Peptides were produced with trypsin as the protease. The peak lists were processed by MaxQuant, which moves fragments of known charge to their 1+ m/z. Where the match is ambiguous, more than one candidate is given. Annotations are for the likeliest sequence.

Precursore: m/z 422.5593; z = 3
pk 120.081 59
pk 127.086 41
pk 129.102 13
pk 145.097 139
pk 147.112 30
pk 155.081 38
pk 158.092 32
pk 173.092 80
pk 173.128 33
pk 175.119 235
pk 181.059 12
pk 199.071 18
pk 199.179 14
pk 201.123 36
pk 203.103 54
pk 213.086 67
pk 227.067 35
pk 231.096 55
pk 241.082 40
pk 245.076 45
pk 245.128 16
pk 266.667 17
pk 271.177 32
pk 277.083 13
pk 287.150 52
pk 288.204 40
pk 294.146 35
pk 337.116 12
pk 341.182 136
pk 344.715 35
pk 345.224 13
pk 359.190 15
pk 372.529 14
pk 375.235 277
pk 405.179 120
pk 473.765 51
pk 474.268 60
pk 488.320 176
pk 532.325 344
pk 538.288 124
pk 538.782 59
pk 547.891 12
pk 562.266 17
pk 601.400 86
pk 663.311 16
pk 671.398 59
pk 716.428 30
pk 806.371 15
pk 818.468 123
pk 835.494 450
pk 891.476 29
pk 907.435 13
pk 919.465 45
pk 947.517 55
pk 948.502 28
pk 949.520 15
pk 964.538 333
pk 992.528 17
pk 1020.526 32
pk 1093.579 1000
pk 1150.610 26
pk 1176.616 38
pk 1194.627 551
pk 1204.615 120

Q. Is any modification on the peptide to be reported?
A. No, none.

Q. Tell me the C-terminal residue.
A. The residue is arginine (R).

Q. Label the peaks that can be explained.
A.
y1	175.119
y2	288.204
y4	532.325
y4 2+	266.667
y5 2+	344.715
y6	835.494
y7	964.538
y8	1093.579
y9	1194.627
b2	173.092
y1-NH3	158.092
y2-NH3	271.177
y5-NH3	671.398
y6-NH3	818.468
y7-NH3	947.517
y7-H2O 2+	473.765
y8-H2O 2+	538.288
y8-NH3 2+	538.782
y9-H2O	1176.616
b2-H2O	155.081
a2	145.097
int(TE-CO)	203.103
int(TE-H2O)	213.086
int(TE)	231.096
int(PF)	245.128
int(EEFR)	562.266
imm. F	120.081
y7-H2O 2+ 13C	474.268

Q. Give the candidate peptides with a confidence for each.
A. ATEEFRPFIR
Assignment confidence: confident, 99%

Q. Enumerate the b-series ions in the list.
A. b2.

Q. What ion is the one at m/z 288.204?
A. The ion at m/z 288.204 is y2, corresponding to the last 2 residues (IR), charge 1+.

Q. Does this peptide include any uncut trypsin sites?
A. Zero.

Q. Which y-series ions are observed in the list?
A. y1, y2, y4, y5, y6, y7, y8 and y9.